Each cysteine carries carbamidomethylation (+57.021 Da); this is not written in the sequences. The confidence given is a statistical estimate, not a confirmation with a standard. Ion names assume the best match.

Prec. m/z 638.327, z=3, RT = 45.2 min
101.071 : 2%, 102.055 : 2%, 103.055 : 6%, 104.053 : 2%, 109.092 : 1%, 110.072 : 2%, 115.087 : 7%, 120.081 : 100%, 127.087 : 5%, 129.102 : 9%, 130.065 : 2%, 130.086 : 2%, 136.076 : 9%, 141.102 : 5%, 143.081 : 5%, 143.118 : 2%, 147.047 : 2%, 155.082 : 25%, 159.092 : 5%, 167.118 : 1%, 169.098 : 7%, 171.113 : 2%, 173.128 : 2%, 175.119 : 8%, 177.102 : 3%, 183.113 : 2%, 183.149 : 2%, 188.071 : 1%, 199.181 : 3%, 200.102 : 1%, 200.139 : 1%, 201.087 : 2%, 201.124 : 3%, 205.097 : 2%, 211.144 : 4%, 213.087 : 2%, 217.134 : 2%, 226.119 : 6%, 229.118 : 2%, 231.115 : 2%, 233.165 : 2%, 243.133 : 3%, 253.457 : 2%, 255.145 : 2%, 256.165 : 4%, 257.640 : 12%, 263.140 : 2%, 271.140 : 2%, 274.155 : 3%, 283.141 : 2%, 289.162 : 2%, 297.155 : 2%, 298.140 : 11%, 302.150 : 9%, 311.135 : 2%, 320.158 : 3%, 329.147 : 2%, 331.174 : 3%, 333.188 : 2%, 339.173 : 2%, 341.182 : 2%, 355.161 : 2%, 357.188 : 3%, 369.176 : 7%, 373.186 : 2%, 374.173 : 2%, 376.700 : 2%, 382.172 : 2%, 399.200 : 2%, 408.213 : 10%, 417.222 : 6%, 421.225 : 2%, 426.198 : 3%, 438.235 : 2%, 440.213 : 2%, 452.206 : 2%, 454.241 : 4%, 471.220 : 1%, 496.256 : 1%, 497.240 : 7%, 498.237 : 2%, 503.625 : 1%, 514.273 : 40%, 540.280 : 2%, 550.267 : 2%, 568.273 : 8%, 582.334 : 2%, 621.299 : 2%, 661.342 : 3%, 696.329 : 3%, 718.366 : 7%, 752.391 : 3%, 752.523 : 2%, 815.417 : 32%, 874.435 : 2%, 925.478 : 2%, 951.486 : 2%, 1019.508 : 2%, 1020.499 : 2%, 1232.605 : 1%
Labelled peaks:
immonium E 102.055
a(2) 115.087
immonium F 120.081
int(PG-CO) 127.087
int(PA-CO) 141.102
b(2) 143.081
int(PG) 155.082
int(PA) 169.098
y(1) 175.119
int(GF-CO) 177.102
int(LP-CO) 183.149
int(AGA) 200.102
int(AE) 201.087
int(GF) 205.097
int(LP) 211.144
int(PGA) 226.119
b(3) 256.165
y(6)++ 257.640
int(AGAA) 271.140
int(PGAG) 283.141
y(3) 289.162
int(PAE) 298.140
int(GFP) 302.150
int(AEAG) 329.147
y(7)++ 331.174
int(PAEA) 369.176
int(AGFP) 373.186
int(PGFP) 399.200
y(9)++ 408.213
y(5) 417.222
int(PAEAG) 426.198
y(6) 514.273
y(7) 661.342
y(8) 718.366
b(9) 752.391
y(9) 815.417
b(12) 951.486
y(11) 1019.508
Likeliest peptide: AALPAEAGAAAGFPGFPGAGGR
Confidence in the match: 99%
Modified residues: none | Calculated monoisotopic mass: 1911.9591 Da | Bond coverage: 12 of 21 | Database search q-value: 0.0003 | Order taken from the database: P4-A9, G18-A19

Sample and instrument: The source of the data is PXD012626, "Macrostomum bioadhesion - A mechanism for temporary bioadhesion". Sample from Macrostomum lignano. The digesting enzyme was trypsin. The measurements used Q Exactive as the mass spectrometer and HCD for fragmentation.